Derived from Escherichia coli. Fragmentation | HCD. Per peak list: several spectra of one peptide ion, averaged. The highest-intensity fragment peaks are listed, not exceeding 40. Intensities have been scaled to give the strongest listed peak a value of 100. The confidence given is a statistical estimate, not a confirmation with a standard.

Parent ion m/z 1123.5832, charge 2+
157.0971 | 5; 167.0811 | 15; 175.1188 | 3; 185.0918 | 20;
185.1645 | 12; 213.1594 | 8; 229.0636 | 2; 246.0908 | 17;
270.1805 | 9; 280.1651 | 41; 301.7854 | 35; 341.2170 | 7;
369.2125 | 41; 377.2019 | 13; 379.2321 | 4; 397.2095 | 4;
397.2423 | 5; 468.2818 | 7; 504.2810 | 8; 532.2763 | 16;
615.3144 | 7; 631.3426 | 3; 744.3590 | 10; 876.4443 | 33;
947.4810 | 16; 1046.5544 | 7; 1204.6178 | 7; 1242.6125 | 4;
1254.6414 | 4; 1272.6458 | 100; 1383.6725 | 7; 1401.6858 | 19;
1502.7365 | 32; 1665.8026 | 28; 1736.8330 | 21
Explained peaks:
| m/z | ion |
|---|---|
| 377.2019 | y3 |
| 876.4443 | y7 |
| 947.4810 | y8 |
| 1046.5544 | y9 |
| 1272.6458 | y11 |
| 1401.6858 | y12 |
| 1502.7365 | y13 |
| 1665.8026 | y14 |
| 1736.8330 | y15 |
| 213.1594 | b2 |
| 397.2423 | b4 |
| 1254.6414 | y11-H2O |
| 1383.6725 | y12-H2O |
| 379.2321 | b4-H2O |
| 185.1645 | a2 |
| 157.0971 | int. VG |
| 167.0811 | int. PS-H2O |
| 185.0918 | int. PS |
| 270.1805 | int. VGL |
| 369.2125 | int. PSIA |
| 397.2095 | int. PEVA |
| 532.2763 | int. PSIAY |
Rank 1: VIPSIAYTEPEVAW(+43.99)VGLTEK
Assignment confidence: confident, 99%
Modified residues: carboxylation on W14; Theoretical neutral mass: 2245.1518 Da; Residues the ladder does not order: V1-I2, P3-S4, P10-E11, W14-L17, T18-K20